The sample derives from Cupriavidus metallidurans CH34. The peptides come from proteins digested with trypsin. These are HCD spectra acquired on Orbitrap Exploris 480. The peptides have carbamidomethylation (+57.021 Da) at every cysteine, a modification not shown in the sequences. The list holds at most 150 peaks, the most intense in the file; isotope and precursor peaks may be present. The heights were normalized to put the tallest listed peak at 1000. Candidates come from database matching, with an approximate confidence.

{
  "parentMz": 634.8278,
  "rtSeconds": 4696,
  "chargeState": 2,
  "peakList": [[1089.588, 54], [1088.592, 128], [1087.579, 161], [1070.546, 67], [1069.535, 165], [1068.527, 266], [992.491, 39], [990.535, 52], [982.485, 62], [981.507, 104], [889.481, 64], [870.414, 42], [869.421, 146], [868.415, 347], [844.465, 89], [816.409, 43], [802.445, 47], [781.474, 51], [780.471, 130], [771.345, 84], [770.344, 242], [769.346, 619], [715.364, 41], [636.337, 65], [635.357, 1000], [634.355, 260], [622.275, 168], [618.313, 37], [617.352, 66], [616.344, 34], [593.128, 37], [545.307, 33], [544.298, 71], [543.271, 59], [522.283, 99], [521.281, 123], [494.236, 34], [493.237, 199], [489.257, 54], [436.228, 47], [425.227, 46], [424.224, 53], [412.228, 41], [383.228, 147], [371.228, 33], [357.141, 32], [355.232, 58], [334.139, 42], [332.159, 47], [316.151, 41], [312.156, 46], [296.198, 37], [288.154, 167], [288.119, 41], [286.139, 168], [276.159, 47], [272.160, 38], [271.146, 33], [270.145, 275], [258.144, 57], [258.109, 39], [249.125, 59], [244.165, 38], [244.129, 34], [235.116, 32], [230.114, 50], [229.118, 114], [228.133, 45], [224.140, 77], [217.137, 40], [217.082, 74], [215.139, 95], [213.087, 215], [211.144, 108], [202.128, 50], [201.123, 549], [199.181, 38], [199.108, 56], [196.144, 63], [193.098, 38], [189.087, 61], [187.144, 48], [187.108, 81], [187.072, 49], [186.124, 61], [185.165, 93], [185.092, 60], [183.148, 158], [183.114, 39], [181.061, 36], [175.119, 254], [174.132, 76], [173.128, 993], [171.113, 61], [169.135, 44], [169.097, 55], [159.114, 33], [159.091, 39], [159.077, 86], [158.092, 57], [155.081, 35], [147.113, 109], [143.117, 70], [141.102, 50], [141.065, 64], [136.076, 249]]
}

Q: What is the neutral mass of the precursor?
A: In daltons, 1267.641, from (m/z − 1.00728) × 2.

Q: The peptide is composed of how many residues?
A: The peptide is 12 residues long.

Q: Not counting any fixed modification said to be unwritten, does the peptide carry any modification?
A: No modifications to list.

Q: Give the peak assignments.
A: y1 +R (175.119), y5 (493.237), y6 +E (622.275), y7 +F (769.346), y8 +V (868.415), y9 +L (981.507), y10 +S (1068.527), b2 +SL (201.123), b3 +S (288.154), y1-NH3 (158.092), y3-NH3 (332.159), b2-H2O (183.114), b3-H2O (270.145), b4-H2O (383.228), a2 (173.128), int. EG-CO (159.077), int. EG (187.072), int. FEG (334.139), a2 13C (174.132), b2 13C (202.128), b3-H2O 13C (271.146), y5 13C (494.236), y7 13C (770.344), y7 13C2 (771.345), y8 13C (869.421), y10 13C (1069.535), y10 13C2 (1070.546)

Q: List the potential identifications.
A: SLSLVFEGSSSR, probability 99%

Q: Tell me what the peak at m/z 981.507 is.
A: At m/z 981.507: y9, corresponding to the last 9 residues (LVFEGSSSR), charge 1+.